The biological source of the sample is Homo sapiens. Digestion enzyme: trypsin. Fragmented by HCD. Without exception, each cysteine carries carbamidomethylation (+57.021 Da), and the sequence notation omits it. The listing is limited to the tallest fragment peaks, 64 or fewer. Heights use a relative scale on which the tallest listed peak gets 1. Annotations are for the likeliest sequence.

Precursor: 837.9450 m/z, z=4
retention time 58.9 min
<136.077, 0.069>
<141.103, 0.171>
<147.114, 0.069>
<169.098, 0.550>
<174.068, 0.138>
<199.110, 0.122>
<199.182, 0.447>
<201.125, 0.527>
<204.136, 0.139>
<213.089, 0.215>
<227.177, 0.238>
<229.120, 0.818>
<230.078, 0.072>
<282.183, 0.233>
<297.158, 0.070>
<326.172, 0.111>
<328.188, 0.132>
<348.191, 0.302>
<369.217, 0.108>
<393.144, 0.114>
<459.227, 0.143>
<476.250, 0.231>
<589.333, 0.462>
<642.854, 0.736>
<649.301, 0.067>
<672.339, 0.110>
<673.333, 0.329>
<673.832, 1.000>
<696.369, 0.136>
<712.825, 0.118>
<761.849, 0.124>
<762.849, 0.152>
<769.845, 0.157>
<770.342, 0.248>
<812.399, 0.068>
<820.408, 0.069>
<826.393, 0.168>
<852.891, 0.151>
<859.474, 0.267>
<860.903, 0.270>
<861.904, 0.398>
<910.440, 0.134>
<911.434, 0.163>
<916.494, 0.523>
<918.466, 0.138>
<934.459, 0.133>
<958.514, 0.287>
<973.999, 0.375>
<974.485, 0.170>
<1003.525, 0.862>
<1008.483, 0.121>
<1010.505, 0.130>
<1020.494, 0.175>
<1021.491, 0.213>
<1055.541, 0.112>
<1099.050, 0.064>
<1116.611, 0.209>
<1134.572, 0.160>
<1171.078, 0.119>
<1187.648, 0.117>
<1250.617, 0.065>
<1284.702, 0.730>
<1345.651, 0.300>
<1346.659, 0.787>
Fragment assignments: 147.114 y(1), 204.136 y(2), 348.191 y(4), 476.250 y(5), 589.333 y(6), 859.474 y(9), 916.494 y(10), 1003.525 y(11), 1116.611 y(12), 1187.648 y(13), 1284.702 y(14), 642.854 y(14)++, 227.177 b(2), 459.227 y(5)-NH3, 974.485 b(17)-H2O++, 199.182 a(2), 282.183 int PAI, 369.217 int PAIS
Putative peptide: ILPTWM[Oxidation]LAEHLSDQNLSVPAISGGNVIQGSGK - 0.90
Mods: oxidation on M6; Elemental formula: C147H238N40O47S; Monoisotopic mass: 3347.7184 Da; Intensity explained: 37%; From protein: Aprataxin and PNK-like factor (APLF, Q8IW19); Taxon: Homo sapiens; Precursor neutral mass: 3347.751 Da; Residues whose order the peaks leave open: P3-V18, G24-V26, G29-S30